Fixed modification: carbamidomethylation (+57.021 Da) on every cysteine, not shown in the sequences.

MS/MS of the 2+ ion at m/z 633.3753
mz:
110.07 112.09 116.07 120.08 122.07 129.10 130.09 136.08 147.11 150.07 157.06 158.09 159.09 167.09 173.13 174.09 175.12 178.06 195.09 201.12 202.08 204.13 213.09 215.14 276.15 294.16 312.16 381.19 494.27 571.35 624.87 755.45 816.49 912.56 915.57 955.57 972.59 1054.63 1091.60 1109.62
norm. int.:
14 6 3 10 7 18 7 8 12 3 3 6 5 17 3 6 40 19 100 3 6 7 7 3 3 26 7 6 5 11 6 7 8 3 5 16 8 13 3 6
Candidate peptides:
1. GHVSLNLTLRR, near certain
Formula: C54H96N20O15 | Calculated monoisotopic mass: 1264.7364 Da | Mass error: -0.3 ppm | Matched intensity: 63% | From protein: Isocitrate dehydrogenase [NAD] subunit 2, mitochondrial (tca-4, Q7S9K8) | Position in protein: 122-132 | Protein's organism: Neurospora crassa | Observed mass: 1264.736 Da | Stretches of unproven order: G1-H2, N6-R10
Fragment matches: 195.09 (b2), 175.12 (y1), 294.16 (b3), 167.09 (a2), 955.57 (y8-NH3), 110.07 (Imm-H), 1054.63 (y9-NH3), 972.59 (y8), 755.45 (y6-NH3), 381.19 (b4), 158.09 (y1-NH3), 112.09 (Imm-R-NH3), 624.87 (p-NH3++), 494.27 (b5), 173.13 (SL-CO internal), 201.12 (SL internal), 276.15 (b3-H2O), 215.14 (LT internal)

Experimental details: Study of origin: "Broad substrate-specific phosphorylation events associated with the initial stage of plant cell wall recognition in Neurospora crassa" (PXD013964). The biological material was derived from Neurospora crassa. Sample conditions: strain: FGSC 2489; genotype: wild type; medium: Vogel's salts, pre-grown on 2% sucrose; treatment: D-xylose; dose: 2 mM; time: 2 minute. Digestion of the proteins employed trypsin. Spectrometer: Q Exactive.